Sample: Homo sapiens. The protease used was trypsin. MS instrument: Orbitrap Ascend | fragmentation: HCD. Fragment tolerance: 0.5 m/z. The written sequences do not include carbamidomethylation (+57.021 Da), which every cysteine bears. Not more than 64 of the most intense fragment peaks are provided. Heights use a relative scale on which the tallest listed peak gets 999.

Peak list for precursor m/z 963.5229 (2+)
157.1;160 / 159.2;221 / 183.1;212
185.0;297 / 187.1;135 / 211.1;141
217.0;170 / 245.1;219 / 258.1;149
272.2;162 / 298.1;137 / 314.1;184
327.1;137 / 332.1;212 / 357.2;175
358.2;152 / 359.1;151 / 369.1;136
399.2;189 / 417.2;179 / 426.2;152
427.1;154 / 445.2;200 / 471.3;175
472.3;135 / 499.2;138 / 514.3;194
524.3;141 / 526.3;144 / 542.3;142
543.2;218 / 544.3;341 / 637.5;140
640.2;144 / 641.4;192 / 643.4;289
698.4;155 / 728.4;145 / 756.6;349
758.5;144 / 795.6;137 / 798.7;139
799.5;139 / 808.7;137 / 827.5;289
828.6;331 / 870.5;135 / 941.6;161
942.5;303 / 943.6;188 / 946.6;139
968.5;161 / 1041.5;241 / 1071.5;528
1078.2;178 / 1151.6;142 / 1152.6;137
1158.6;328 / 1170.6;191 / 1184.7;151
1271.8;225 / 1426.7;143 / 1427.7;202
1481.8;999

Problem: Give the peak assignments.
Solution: 185.0 = y1, 544.3 = y4, 1071.5 = y9, 1158.6 = y10, 1271.8 = y11, 1481.8 = y13, 245.1 = b2, 332.1 = b3, 542.3 = b5, 526.3 = y4-H2O, 314.1 = b3-H2O, 524.3 = b5-H2O, 417.2 = a4, 514.3 = a5, 827.5 = a8, 445.2 = y3 or b4

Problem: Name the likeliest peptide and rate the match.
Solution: FPSLPILSPALMDVPYR[Label:13C(6)15N(4)], probability 0.99